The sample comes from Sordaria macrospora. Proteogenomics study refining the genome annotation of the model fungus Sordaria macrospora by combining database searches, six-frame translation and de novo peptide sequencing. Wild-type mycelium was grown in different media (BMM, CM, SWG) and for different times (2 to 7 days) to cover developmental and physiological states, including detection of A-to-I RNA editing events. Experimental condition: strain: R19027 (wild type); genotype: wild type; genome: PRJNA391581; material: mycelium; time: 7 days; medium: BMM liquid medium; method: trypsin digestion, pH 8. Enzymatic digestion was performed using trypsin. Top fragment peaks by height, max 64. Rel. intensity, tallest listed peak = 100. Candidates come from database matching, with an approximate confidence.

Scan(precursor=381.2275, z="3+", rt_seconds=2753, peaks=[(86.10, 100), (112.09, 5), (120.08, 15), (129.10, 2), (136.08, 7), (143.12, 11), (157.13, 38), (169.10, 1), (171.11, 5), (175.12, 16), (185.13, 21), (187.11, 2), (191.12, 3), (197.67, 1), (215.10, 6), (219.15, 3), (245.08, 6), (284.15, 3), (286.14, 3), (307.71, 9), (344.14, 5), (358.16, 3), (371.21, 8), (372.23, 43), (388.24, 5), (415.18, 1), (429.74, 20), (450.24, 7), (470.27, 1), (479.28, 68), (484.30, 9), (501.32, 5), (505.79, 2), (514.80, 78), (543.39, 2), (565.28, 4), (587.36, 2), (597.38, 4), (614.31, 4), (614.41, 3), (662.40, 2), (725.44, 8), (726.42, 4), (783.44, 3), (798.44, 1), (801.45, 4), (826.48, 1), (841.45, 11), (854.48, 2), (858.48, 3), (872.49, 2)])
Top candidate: LAVDELLGRR 0.99
Modifications: none | Formula: C49H88N16O15 | Calculated monoisotopic mass: 1140.6615 Da | Error: -0.7 ppm | Taxon: Sordaria macrospora | Neutral mass: 1140.661 Da | Specificity: one end was not made by the enzyme | Order taken from the database: G8-R9
Fragment assignments:
86.10: imm(L/I)
112.09: imm(R-NH3)
143.12: AV-CO internal
157.13: a2
171.11: AV internal
175.12: y1
185.13: b2
187.11: VD-CO internal
215.10: VD internal
245.08: DE internal
286.14: AVD internal
307.71: y5^2+
344.14: VDE internal
358.16: DEL internal
371.21: y3-NH3
372.23: y6^2+
388.24: y3
415.18: AVDE internal
429.74: y7^2+
470.27: y8-H2O^2+
479.28: y8^2+
484.30: y4-NH3
501.32: y4
505.79: y9-H2O^2+
514.80: y9^2+
597.38: y5-NH3
614.41: y5
725.44: y6-H2O
726.42: y6-NH3
841.45: y7-NH3
858.48: y7